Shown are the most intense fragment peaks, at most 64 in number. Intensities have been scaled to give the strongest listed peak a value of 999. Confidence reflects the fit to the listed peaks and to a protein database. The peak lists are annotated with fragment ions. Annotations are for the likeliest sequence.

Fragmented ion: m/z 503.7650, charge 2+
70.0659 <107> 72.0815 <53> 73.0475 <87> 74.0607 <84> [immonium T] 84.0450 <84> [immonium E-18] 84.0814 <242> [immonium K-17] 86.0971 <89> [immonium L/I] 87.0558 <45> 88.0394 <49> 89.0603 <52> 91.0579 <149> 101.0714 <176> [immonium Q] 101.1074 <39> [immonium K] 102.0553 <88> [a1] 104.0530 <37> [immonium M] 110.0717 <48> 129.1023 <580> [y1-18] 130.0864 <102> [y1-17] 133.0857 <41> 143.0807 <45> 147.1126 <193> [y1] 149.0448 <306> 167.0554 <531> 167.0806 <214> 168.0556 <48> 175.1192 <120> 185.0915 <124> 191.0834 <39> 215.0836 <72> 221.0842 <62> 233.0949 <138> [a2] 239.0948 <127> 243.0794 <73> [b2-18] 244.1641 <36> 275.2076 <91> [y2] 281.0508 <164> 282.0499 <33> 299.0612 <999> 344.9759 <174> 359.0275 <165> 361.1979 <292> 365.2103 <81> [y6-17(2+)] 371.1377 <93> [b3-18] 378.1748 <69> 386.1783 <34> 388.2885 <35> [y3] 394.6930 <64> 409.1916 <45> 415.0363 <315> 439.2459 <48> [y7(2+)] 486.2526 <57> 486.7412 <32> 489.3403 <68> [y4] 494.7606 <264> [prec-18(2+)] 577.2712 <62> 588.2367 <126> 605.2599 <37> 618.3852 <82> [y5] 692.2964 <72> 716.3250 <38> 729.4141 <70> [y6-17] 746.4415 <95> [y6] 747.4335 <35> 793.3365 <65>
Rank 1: EMQETLKK [0.99]
Modified residues: none; Calculated monoisotopic mass: 1005.5165 Da; Mass error: -1.0 ppm; Backbone bonds with an ion: 7 of 7; Protein: Golgin subfamily A member 4 (GOLGA4, Q13439); Protein positions: 965-972; Species: Homo sapiens; Residues the ladder does not order: none
Likely co-fragmented peptide: NRDSDKTDTDWR (3+, m/z 503.56): y1 175.1192, y2 361.1979, b3 386.1783, y4 577.2712, b5 588.2367, y5 692.2964

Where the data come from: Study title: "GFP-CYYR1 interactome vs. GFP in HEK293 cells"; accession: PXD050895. Source organism: Homo sapiens. Conditions of this sample: strain: HEK293; material: cell lysate; extract: GFP-Trap affinity pull-down. The proteins had been digested by trypsin. Data were collected with HCD fragmentation on Q Exactive HF-X.